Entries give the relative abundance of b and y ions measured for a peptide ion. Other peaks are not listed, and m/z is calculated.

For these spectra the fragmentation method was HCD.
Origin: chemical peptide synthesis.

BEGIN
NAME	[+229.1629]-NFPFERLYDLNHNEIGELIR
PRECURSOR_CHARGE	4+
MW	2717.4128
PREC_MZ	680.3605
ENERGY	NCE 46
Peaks
mz:175.119 height:73 ann:y1,
mz:288.203 height:9 ann:y2,
mz:344.213 height:56 ann:b1,
mz:401.287 height:27 ann:y3,
mz:491.282 height:56 ann:b2,
mz:510.777 height:20 ann:b6++,
mz:530.330 height:4 ann:y4,
mz:587.351 height:49 ann:y5,
mz:648.851 height:4 ann:b8++,
mz:700.435 height:29 ann:y6,
mz:706.364 height:100 ann:b9++,
mz:735.403 height:13 ann:b4,
mz:762.906 height:9 ann:b10++,
mz:819.927 height:31 ann:b11++,
mz:829.478 height:20 ann:y7,
mz:864.445 height:11 ann:b5,
mz:943.521 height:18 ann:y8
END

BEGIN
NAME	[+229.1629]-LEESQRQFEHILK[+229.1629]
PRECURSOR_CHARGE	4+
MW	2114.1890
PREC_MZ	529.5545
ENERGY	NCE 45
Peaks
mz:343.254 height:15 ann:b1,
mz:370.255 height:1 ann:y4++,
mz:376.276 height:74 ann:y1,
mz:472.297 height:20 ann:b2,
mz:486.769 height:21 ann:b6++,
mz:489.360 height:100 ann:y2,
mz:505.258 height:2 ann:b10+++,
mz:550.799 height:19 ann:b7++,
mz:601.339 height:16 ann:b3,
mz:602.444 height:16 ann:y3,
mz:624.333 height:18 ann:b8++,
mz:688.371 height:10 ann:b4,
mz:688.854 height:56 ann:b9++,
mz:714.420 height:2 ann:y9++,
mz:739.503 height:2 ann:y4,
mz:757.383 height:6 ann:b10++,
mz:816.430 height:7 ann:b5,
mz:972.531 height:2 ann:b6,
mz:1247.658 height:1 ann:b8,
mz:1376.701 height:3 ann:b9
END

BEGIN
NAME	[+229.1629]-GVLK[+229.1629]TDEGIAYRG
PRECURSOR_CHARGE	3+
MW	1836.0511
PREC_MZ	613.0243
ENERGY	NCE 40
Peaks
mz:232.140 height:15 ann:y2,
mz:287.192 height:35 ann:b1,
mz:386.260 height:44 ann:b2,
mz:395.204 height:6 ann:y3,
mz:428.805 height:18 ann:b4++,
mz:466.241 height:17 ann:y4,
mz:479.328 height:10 ann:b5++,
mz:499.344 height:24 ann:b3,
mz:536.842 height:93 ann:b6++,
mz:579.325 height:11 ann:y5,
mz:601.363 height:26 ann:b7++,
mz:629.874 height:100 ann:b8++,
mz:636.346 height:55 ann:y6,
mz:669.864 height:5 ann:y10++,
mz:686.416 height:46 ann:b9++,
mz:721.935 height:26 ann:b10++,
mz:726.406 height:16 ann:y11++,
mz:765.389 height:85 ann:y7,
mz:775.941 height:5 ann:y12++,
mz:803.466 height:6 ann:b11++,
mz:880.416 height:11 ann:y8,
mz:981.464 height:15 ann:y9,
mz:1338.721 height:4 ann:y10
END

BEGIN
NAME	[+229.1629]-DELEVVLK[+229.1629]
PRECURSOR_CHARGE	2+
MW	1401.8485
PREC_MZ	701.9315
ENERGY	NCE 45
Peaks
mz:345.197 height:54 ann:b1,
mz:376.276 height:50 ann:y1,
mz:474.240 height:59 ann:b2,
mz:489.360 height:32 ann:y2,
mz:587.324 height:33 ann:b3,
mz:588.428 height:18 ann:y3,
mz:687.497 height:9 ann:y4,
mz:716.366 height:100 ann:b4,
mz:815.435 height:44 ann:b5,
mz:914.503 height:21 ann:b6,
mz:929.623 height:7 ann:y6,
mz:1027.587 height:3 ann:b7
END

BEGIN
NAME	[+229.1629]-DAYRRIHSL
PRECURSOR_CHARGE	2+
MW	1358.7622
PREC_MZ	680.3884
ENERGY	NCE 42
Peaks
mz:110.071 height:86 ann:H immonium,
mz:219.134 height:12 ann:y2,
mz:345.197 height:76 ann:b1,
mz:356.193 height:37 ann:y3,
mz:416.234 height:30 ann:b2,
mz:446.254 height:24 ann:b5++,
mz:469.277 height:6 ann:y4,
mz:472.775 height:11 ann:y7++,
mz:502.796 height:10 ann:b6++,
mz:508.293 height:100 ann:y8++,
mz:571.325 height:42 ann:b7++,
mz:579.298 height:24 ann:b3,
mz:614.841 height:47 ann:b8++,
mz:625.378 height:27 ann:y5,
mz:735.399 height:17 ann:b4,
mz:944.542 height:5 ann:y7,
mz:1004.584 height:5 ann:b6,
mz:1015.580 height:23 ann:y8
END

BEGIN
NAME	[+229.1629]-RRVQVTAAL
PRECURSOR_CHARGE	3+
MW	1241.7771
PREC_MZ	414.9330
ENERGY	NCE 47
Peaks
mz:132.102 height:100 ann:y1,
mz:193.639 height:2 ann:b1++,
mz:203.139 height:12 ann:y2,
mz:271.690 height:16 ann:b2++,
mz:321.224 height:25 ann:b3++,
mz:385.253 height:53 ann:b4++,
mz:386.271 height:10 ann:b1,
mz:434.788 height:18 ann:b5++,
mz:485.311 height:24 ann:b6++,
mz:520.830 height:5 ann:b7++,
mz:556.349 height:2 ann:b8++,
mz:641.441 height:3 ann:b3,
mz:969.616 height:1 ann:b6
END

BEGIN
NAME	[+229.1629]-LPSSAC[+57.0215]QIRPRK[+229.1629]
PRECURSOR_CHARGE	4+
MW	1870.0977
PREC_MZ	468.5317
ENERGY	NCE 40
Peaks
mz:178.130 height:2 ann:y2+++,
mz:315.218 height:10 ann:y3++,
mz:342.896 height:2 ann:y6+++,
mz:343.254 height:100 ann:b1,
mz:376.276 height:49 ann:y1,
mz:396.240 height:3 ann:y7+++,
mz:419.919 height:2 ann:y8+++,
mz:440.307 height:4 ann:b2,
mz:448.929 height:4 ann:y9+++,
mz:499.284 height:5 ann:b11+++,
mz:510.291 height:36 ann:y11+++,
mz:513.840 height:6 ann:y6++,
mz:527.339 height:25 ann:b3,
mz:593.856 height:14 ann:y7++,
mz:614.371 height:31 ann:b4,
mz:629.374 height:7 ann:y8++,
mz:670.371 height:3 ann:b10++,
mz:672.890 height:12 ann:y9++,
mz:685.408 height:15 ann:b5,
mz:716.406 height:21 ann:y10++,
mz:764.933 height:24 ann:y11++,
mz:845.439 height:4 ann:b6
END

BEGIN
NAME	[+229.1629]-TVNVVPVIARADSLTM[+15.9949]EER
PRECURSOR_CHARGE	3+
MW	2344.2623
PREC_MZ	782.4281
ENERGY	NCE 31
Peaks
mz:175.119 height:38 ann:y1,
mz:304.162 height:62 ann:y2,
mz:331.218 height:12 ann:b1,
mz:544.329 height:12 ann:b3,
mz:639.908 height:12 ann:b10++,
mz:643.398 height:38 ann:b4,
mz:732.940 height:100 ann:b12++,
mz:742.466 height:50 ann:b5,
mz:881.403 height:25 ann:y7,
mz:958.499 height:12 ann:y17++,
mz:1008.033 height:25 ann:y18++,
mz:1021.561 height:38 ann:b17++,
mz:1086.083 height:25 ann:b18++
END

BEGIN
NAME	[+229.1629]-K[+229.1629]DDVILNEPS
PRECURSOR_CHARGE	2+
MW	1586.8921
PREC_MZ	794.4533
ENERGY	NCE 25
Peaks
mz:106.050 height:1 ann:y1,
mz:203.103 height:21 ann:y2,
mz:332.145 height:1 ann:y3,
mz:515.321 height:9 ann:b5++,
mz:559.272 height:1 ann:y5,
mz:571.863 height:10 ann:b6++,
mz:587.428 height:1 ann:b1,
mz:628.884 height:17 ann:b7++,
mz:693.406 height:100 ann:b8++,
mz:702.455 height:2 ann:b2,
mz:741.932 height:7 ann:b9++,
mz:817.482 height:4 ann:b3,
mz:916.550 height:2 ann:b4,
mz:1029.635 height:6 ann:b5,
mz:1142.719 height:5 ann:b6,
mz:1256.761 height:4 ann:b7,
mz:1385.804 height:10 ann:b8
END